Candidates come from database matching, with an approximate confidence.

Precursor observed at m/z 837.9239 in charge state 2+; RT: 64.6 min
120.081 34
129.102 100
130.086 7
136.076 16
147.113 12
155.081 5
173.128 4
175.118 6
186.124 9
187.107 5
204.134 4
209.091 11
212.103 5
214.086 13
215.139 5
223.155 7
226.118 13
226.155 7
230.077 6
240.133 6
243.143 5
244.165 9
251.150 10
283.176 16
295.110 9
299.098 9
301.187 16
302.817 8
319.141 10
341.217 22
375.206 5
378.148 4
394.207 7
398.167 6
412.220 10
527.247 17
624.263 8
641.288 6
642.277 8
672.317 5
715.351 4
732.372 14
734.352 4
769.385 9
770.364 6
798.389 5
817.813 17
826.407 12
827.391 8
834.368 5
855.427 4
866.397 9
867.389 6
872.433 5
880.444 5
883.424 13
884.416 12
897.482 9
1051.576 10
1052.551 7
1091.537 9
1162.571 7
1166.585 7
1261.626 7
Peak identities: 120.081 = imm. F; 129.102 = y1-H2O; 130.086 = y1-NH3; 147.113 = y1; 226.155 = y2-H2O; 244.165 = y2; 295.110 = b2; 341.217 = y3; 378.148 = b3-H2O; 624.263 = b5; 1051.576 = y10; 1166.585 = y11
Sequences that fit:
#1 FM[Oxidation]TLDPVSQDALPPK (confidence 0.90)
Modified residues: oxidation on M2 | Theoretical neutral mass: 1673.8335 Da | Explained intensity: 35% | Protein match: Mediator of RNA polymerase II transcription subunit 17 (Med17, Q8VCD5) | Position in protein: 122-136 | Organism: Mus musculus | Observed mass: 1673.833 Da | Order not fixed by the main ion series: F1-M2, T3-L4, P6-L12

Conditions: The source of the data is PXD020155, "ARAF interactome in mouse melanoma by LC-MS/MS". Origin (species): Mus musculus. Experimental condition: strain: NRAS-mutated mouse melanoma cells; material: cultured melanoma cells; medium: HAM F-12 with 10% fetal bovine serum; extract: anti-ARAF immunoprecipitation, on-bead tryptic digest. Digestion protease: trypsin. Spectra were recorded on Q Exactive HF-X using HCD fragmentation.